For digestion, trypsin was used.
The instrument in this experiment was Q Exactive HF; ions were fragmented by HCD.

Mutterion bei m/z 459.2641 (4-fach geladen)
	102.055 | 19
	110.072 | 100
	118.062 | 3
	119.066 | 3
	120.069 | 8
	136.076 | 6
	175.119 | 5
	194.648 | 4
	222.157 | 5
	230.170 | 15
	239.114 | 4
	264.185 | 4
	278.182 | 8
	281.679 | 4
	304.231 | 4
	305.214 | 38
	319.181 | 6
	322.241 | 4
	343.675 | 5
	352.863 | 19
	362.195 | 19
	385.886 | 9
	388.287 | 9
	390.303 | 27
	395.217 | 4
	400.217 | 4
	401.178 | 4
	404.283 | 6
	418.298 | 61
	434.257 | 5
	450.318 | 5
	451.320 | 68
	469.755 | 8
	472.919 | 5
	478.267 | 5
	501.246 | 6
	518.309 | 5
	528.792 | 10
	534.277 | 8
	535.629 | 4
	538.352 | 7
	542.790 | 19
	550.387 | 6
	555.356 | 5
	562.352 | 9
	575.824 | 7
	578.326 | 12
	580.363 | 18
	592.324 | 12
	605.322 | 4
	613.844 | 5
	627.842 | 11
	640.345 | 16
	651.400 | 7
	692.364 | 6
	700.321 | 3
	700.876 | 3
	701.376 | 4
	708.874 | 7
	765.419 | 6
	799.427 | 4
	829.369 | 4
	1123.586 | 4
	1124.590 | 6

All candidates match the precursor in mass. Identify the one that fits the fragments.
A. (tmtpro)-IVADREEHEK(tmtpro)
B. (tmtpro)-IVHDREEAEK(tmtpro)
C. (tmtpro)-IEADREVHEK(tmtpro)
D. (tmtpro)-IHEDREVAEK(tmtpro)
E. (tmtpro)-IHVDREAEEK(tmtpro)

D fits best. b and y ions matched: 7 for A, 10 for B, 7 for C, 21 for D and 10 for E.

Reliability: 99%
Peak assignments: 102.055 -> imm(E); 110.072 -> imm(H); 278.182 -> b2(2+); 281.679 -> y2-H2O(2+); 305.214 -> tag ion; 319.181 -> b5(3+); 362.195 -> b6(3+); 390.303 -> a1; 395.217 -> b7(3+); 400.217 -> b4(2+); 401.178 -> internal EDR; 418.298 -> b1; 451.320 -> y1; 469.755 -> b5-NH3(2+); 472.919 -> y9(3+); 478.267 -> b5(2+); 518.309 -> y6(2+); 534.277 -> b6-NH3(2+); 542.790 -> b6(2+); 555.356 -> b2; 562.352 -> y2-H2O; 575.824 -> y7(2+); 580.363 -> y2; 592.324 -> b7(2+); 627.842 -> b8(2+); 640.345 -> y8(2+); 651.400 -> y3; 692.364 -> b9(2+); 708.874 -> y9(2+); 799.427 -> b4